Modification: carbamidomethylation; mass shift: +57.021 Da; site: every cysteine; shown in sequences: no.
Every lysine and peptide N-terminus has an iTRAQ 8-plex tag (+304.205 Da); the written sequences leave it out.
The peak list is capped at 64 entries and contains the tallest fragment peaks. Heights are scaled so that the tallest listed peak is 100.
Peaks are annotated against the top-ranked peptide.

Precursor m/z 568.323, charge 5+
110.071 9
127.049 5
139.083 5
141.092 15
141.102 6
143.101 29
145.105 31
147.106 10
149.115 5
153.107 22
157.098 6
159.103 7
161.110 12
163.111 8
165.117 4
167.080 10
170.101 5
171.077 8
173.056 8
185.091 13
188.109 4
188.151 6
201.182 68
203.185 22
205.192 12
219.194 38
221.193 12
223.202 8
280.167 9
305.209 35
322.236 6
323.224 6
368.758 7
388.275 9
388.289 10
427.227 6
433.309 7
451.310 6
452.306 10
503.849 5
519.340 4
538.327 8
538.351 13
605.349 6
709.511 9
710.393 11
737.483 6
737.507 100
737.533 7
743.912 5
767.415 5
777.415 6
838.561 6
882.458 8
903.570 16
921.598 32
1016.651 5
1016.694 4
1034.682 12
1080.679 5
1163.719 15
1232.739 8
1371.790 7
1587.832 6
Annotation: 452.306 [b3-H2O²⁺] | 538.351 [y2] | 709.511 [a1] | 710.393 [y4] | 737.507 [b1] | 743.912 [y9²⁺] | 767.415 [b14³⁺] | 882.458 [y6] | 903.570 [b3-H2O] | 921.598 [b3] | 1016.651 [b4-H2O] | 1034.682 [b4] | 1163.719 [b5] | 1232.739 [b6-H2O] | 1371.790 [y8] | 1587.832 [y10]
Candidates: {"KPSLESTDGKGDGDKS": 0.99}
Modifications: only the fixed ones
Molecular formula: C93[13C]28H205N31[15N]4O41
Calculated monoisotopic mass: 2836.5853 Da
Explained intensity: 32%
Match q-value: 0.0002
Residues whose order the peaks leave open: P2-S3, G9-K10, G11-D12, G13-D14, K15-S16

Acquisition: The sample material stems from Arachis hypogaea. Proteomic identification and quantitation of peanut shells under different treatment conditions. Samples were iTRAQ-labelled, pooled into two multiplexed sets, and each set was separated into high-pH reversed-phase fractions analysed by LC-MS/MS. Conditions of this sample: run type: fraction series; material: shell; extract: high-pH reversed-phase peptide fraction; itraq channels: mixed treatment conditions. Protein cleavage by trypsin. Instrument for these spectra: TripleTOF 5600.